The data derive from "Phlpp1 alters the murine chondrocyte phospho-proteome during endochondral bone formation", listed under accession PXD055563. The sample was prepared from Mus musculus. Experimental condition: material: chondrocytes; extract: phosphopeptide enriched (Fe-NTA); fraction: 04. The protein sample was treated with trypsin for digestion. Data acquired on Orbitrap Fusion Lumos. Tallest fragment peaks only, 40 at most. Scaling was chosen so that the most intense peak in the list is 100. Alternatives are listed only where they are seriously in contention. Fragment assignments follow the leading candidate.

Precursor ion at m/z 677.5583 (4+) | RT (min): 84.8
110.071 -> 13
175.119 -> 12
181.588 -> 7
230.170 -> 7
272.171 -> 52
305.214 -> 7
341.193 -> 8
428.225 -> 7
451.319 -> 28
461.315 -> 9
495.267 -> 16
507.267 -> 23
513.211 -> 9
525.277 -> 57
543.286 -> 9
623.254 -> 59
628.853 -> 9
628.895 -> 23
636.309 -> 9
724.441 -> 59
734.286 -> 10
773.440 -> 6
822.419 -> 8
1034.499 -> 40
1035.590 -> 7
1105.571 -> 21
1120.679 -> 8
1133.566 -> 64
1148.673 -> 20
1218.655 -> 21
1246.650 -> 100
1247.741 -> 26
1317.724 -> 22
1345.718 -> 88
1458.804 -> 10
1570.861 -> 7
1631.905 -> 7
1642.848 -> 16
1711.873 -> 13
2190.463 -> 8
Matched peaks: 175.119 -> y1 | 272.171 -> y2 | 623.254 -> y5 | 461.315 -> b1 | 822.419 -> b4 | 1034.499 -> b6 | 1133.566 -> b7 | 1246.650 -> b8 | 1345.718 -> b9 | 1458.804 -> b10 | 341.193 -> y3-H3PO4 | 428.225 -> y4-H3PO4 | 525.277 -> y5-H3PO4 | 734.286 -> y6-NH3 | 724.441 -> b4-H3PO4 | 1035.590 -> b7-H3PO4 | 1148.673 -> b8-H3PO4 | 1247.741 -> b9-H3PO4 | 1642.848 -> b12-H3PO4 | 1105.571 -> a7 | 1218.655 -> a8 | 1317.724 -> a9 | 305.214 -> intact tag
Sequence: [TMTpro]-RPPS[Phospho]PDVIVLS[Phospho]DSEQPSS[Phospho]PR
Est. probability: 80%
Alternative assignments: [TMTpro]-RPPS[Phospho]PDVIVLSDS[Phospho]EQPSS[Phospho]PR 15%
Protein's organism: Mus musculus